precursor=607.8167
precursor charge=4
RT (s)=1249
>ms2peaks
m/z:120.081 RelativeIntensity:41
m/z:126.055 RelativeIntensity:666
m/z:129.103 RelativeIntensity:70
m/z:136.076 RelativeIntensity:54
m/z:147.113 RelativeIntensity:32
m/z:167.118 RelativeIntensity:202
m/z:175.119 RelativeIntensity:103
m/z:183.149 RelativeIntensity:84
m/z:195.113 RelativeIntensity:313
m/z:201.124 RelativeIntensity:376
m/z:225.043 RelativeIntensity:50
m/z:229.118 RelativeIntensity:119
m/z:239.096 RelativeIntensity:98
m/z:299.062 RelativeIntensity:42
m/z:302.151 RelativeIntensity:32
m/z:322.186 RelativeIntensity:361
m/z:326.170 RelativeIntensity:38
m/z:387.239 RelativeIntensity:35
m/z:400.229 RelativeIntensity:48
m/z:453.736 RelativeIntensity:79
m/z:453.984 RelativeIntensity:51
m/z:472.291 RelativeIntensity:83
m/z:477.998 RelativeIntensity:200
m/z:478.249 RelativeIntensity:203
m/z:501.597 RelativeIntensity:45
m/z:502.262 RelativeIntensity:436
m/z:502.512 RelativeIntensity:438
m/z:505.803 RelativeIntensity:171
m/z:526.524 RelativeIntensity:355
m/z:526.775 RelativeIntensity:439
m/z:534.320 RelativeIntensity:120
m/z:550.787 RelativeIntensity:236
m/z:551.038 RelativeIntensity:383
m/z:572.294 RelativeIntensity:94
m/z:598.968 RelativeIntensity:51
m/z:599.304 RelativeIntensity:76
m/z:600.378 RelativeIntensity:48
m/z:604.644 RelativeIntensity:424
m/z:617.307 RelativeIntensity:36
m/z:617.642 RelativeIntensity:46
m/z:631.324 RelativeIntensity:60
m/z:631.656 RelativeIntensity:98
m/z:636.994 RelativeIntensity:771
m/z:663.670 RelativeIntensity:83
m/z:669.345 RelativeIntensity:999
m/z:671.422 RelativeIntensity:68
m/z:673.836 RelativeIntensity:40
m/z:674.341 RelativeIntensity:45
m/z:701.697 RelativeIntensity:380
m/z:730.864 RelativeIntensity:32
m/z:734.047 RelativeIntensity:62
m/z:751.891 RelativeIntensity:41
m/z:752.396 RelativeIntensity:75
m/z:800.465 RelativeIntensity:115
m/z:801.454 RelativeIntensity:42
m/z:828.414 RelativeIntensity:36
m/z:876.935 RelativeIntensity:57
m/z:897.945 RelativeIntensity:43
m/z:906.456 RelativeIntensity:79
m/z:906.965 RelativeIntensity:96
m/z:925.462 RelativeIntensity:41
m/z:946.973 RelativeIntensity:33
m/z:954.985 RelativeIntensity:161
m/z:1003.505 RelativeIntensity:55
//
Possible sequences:
- DLPPPPPPDRPYSVGAESRPQR (99%)
Chemical formula: C107H166N32O33
Monoisotopic mass: 2427.2295 Da
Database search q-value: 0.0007
Source protein: E3 ubiquitin-protein ligase CBL (CBL, P22681)
Protein positions: 541-562
Organism: Homo sapiens
Stretches of unproven order: D1-L2, P8-D9, P11-E17, S18-R19, P20-Q21
Ions assigned: 136.08 immonium Y, 167.12 int(PP-CO), 175.12 y1+, 195.11 int(PP), 201.12 a2+, 229.12 b2+, 322.19 y5++, 326.17 b3+, 400.23 y3+, 501.60 y13+++, 502.26 b5-H2O+, 526.52 y19++++, 526.78 y19++++ 13C, 550.79 y20++++, 551.04 y20++++ 13C, 572.29 y15+++, 604.64 y16+++, 636.99 y17+++, 669.35 y18+++, 673.84 y12++, 674.34 y12++ 13C, 701.70 y19+++, 734.05 y20+++, 751.89 y13++, 897.95 y16-NH3++, 906.46 y16++, 906.97 y16++ 13C, 954.99 y17++, 1003.51 y18++

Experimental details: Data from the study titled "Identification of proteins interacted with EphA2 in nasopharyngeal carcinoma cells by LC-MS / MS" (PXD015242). Source species: Homo sapiens. Recorded for this sample: strain: 5-8F nasopharyngeal carcinoma cell line; material: cell lysate; health: nasopharyngeal carcinoma; extract: anti-EphA2 co-immunoprecipitate, SDS-PAGE in-gel tryptic digest. The protease here was trypsin. Instrument: Q Exactive; fragmentation: HCD.